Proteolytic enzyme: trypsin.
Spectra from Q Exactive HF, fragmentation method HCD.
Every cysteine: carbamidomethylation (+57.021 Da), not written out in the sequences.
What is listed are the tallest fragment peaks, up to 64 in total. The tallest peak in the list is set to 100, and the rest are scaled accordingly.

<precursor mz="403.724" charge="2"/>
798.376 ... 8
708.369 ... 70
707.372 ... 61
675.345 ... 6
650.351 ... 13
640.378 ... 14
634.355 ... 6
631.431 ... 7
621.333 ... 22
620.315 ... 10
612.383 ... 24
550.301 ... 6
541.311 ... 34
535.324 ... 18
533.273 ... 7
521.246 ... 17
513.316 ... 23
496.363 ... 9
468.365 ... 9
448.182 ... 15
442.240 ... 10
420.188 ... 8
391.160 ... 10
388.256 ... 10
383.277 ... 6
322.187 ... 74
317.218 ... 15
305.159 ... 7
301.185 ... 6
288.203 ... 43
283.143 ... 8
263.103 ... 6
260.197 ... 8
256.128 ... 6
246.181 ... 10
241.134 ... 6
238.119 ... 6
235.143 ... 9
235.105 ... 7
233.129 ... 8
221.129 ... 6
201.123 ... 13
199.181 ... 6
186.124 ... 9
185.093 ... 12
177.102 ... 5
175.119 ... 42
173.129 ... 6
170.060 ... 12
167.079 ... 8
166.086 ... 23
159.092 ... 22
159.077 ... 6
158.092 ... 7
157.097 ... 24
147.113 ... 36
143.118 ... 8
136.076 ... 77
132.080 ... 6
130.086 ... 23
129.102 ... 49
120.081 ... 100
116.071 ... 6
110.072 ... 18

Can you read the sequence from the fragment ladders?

With m/z 403.724 and charge 2+, the precursor has a neutral mass of 805.433 Da.

The y series goes from the C-terminus, and its starting value is water plus a proton (19.018):
y1 147.113: +128.095 = K
y2 260.197: +113.084 = L/I
y3 317.218: +57.021 = G
y4 388.256: +71.038 = A
y5 535.324: +147.068 = F
y6 650.351: +115.027 = D
y7 707.372: +57.021 = G
Step from the final y ion to the whole peptide (MH+): 99.07 = V

The peptide matched here is VGDFAGIK; its mass is calculated as 805.433 Da. The mass differences alone cannot distinguish L from I.

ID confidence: confident, 99%
Matched peaks: 120.081 [Imm-F], 707.372 [y7], 129.102 [a2], 147.113 [y1], 157.097 [b2], 130.086 [y1-NH3], 535.324 [y5], 317.218 [y3], 650.351 [y6], 388.256 [y4], 391.160 [int(GDFA)], 260.197 [y2]